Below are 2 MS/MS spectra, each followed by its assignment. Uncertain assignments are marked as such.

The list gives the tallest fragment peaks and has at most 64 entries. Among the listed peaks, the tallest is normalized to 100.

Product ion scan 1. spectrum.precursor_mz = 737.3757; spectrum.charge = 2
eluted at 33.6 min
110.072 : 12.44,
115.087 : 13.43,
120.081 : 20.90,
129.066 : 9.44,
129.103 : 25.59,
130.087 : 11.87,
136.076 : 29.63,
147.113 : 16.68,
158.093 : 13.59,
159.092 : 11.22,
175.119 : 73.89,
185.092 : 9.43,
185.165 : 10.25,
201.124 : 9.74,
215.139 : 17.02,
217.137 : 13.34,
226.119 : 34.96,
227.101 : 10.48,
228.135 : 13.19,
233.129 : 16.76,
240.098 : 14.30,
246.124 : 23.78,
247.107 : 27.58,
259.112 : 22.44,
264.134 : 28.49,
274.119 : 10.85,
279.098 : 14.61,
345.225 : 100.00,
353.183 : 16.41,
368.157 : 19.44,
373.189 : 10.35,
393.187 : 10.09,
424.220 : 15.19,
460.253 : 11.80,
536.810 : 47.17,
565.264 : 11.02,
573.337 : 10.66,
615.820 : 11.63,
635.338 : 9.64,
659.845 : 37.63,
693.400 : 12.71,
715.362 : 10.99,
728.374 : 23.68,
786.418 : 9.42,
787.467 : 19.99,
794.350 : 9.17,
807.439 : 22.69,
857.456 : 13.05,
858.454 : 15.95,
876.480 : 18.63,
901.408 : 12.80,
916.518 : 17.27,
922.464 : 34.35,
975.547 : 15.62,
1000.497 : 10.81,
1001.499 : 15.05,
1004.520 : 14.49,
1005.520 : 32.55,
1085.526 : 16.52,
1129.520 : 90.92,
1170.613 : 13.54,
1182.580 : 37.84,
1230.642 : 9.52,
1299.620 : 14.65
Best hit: [+26.0157]-EMDRETLIDVAR
Assignment confidence: 0.65
Neutral mass: 1472.737 Da
Peak assignments: 158.093 (y1-17), 175.119 (y1), 259.112 (a2), 345.225 (y3), 460.253 (y4), 536.810 (y9^2), 565.264 (b9^2), 573.337 (y5), 659.845 (y11^2), 728.374 (p-18^2), 787.467 (y7), 901.408 (b7), 916.518 (y8), 1129.520 (b9), 1170.613 (y10-17), 1299.620 (b11)

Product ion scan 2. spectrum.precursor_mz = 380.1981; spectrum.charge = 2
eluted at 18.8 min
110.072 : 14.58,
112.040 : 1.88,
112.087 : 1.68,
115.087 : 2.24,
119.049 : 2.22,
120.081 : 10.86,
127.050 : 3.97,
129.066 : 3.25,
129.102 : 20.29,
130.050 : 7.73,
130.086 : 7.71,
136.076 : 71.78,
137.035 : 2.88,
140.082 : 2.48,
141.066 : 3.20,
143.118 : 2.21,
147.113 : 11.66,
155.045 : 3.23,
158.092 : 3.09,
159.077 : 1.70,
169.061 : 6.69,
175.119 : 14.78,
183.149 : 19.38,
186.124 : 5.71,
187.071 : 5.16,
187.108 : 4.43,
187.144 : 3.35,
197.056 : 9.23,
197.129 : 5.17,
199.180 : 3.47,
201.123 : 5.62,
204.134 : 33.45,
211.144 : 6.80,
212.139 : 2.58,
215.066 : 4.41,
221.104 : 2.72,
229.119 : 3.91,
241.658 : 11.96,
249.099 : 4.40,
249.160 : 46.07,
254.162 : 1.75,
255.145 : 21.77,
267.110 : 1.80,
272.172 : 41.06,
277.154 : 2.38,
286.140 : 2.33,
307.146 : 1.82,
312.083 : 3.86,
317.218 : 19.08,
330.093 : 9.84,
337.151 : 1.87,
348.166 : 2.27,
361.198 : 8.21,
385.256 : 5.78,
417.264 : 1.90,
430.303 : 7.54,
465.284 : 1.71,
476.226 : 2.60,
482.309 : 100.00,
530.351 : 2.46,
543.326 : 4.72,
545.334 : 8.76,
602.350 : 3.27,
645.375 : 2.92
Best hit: [+42.0106]-DGDILGK
Assignment confidence: 0.75
Neutral mass: 758.382 Da
Peak assignments: 129.102 (y1-18), 130.050 (a1), 130.086 (y1-17), 147.113 (y1), 186.124 (y2-18), 187.071 (a2), 187.108 (y2-17), 197.056 (b2-18), 204.134 (y2), 215.066 (b2), 286.140 (int. GDI), 312.083 (b3-18), 317.218 (y3), 330.093 (b3), 430.303 (y4), 545.334 (y5), 602.350 (y6)

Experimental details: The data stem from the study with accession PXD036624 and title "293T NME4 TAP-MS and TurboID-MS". Sample source (organism): Homo sapiens. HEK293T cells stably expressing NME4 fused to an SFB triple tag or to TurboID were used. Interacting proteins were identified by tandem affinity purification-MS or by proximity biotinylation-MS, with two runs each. The sample: strain: HEK293T; material: cells; treatment: bait: NME4. The protease used was trypsin. Measured on Q Exactive HF (HCD).